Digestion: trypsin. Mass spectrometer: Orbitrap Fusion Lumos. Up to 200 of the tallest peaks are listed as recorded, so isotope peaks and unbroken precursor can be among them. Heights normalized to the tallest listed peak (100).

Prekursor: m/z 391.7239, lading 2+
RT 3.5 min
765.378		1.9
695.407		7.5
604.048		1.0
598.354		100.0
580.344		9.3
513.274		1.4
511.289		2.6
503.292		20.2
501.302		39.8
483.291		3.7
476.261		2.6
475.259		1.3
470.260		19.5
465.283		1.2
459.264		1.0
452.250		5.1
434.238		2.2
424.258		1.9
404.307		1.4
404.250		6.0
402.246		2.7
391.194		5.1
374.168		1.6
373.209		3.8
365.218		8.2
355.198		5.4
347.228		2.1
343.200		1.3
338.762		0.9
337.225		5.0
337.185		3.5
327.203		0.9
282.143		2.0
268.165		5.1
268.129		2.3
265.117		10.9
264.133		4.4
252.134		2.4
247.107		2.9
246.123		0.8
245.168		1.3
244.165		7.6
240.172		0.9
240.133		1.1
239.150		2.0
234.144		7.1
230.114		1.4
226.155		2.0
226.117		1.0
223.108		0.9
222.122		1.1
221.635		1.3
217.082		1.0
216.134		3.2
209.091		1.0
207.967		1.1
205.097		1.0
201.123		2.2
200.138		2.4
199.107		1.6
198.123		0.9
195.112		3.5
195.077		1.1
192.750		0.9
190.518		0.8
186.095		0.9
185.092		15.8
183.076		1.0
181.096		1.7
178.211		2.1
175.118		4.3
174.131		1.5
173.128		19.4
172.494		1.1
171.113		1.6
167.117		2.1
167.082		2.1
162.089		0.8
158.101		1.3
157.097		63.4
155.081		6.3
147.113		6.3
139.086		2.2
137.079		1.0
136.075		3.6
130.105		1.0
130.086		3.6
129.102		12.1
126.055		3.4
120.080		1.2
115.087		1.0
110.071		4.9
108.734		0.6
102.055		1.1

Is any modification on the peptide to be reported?
No, none to report.

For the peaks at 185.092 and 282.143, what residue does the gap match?
Here the gap is 97.051, a match for proline (P) with its residue mass of 97.053.

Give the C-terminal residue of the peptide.
Lysine, K.

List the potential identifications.
SPPPGLSK
Est. probability: 99%

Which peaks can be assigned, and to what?
147.113 y1, 234.144 y2, 347.228 y3, 404.250 y4, 501.302 y5, 598.354 y6, 695.407 y7, 185.092 b2, 282.143 b3, 129.102 y1-H2O, 130.086 y1-NH3, 216.134 y2-H2O, 483.291 y5-H2O, 580.344 y6-H2O, 167.082 b2-H2O, 264.133 b3-H2O, 157.097 a2, 155.081 int(PG), 167.117 int(PP-CO), 171.113 int(GL), 173.128 int(LS-CO), 195.112 int(PP), 201.123 int(LS), 252.134 int(PPG), 268.165 int(PGL), 355.198 int(PGLS), 365.218 int(PPGL), 452.250 int(PPGLS), 130.105 y1-H2O 13C, 158.101 a2 13C, 174.131 int(LS-CO) 13C, 186.095 b2 13C

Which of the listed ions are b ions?
b2 and b3.

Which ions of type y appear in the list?
y1, y2, y3, y4, y5, y6 and y7.

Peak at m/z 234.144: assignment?
Assignment for m/z 234.144: y2, i.e. the last 2 residues (SK), charge 1+.